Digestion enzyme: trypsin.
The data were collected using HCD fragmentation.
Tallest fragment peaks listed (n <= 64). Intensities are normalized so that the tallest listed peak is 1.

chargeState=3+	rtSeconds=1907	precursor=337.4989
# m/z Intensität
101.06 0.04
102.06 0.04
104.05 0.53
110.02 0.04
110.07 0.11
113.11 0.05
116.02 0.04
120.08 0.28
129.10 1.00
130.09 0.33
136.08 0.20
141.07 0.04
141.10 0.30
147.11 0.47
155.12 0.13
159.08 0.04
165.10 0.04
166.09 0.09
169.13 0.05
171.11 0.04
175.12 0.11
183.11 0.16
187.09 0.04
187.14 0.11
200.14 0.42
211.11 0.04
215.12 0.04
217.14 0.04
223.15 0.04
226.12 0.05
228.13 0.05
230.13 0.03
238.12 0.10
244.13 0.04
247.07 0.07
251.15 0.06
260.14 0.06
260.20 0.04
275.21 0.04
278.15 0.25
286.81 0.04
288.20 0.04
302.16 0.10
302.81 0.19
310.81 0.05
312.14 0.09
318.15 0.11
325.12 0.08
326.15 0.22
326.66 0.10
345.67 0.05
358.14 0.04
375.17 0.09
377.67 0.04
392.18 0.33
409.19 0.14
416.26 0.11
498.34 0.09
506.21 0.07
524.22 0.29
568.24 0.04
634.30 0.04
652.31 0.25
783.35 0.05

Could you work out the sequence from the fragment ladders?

Since the precursor at m/z 337.4989 has charge 3+, its neutral mass is 1009.475 Da.

y series, reading in from the C-terminus, initial value water plus a proton (19.018):
y1 147.11: +128.09 = K
y2 278.15: +131.04 = M
y3 409.19: +131.04 = M
y4 524.22: +115.03 = D
y5 652.31: +128.09 = K
y6 783.35: +131.04 = M
Subtracting the last y ion from MH+: 227.13 = perhaps A + R, or L/I + N, or Q + V (order unknown)

These singly charged ions give only part of the sequence: <227.13>MKDMMK.

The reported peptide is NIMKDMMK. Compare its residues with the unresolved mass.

The gap of 227.13 is NI, calculated 227.127.
Calculated mass 1009.476 Da; observed 1009.475 Da.

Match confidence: very strong, 99%
Peaks accounted for: y1 = 147.11, y2 = 278.15, y3 = 409.19, y4 = 524.22, y5 = 652.31, y5++ = 326.66, y6 = 783.35, y6++ = 392.18, b2 = 228.13, y1-H2O = 129.10, y1-NH3 = 130.09, y2-H2O = 260.14, y4-H2O = 506.21, y5-NH3++ = 318.15, b2-NH3 = 211.11, a2 = 200.14, int KD = 244.13, int DM = 247.07, int MKD = 375.17, immonium M = 104.05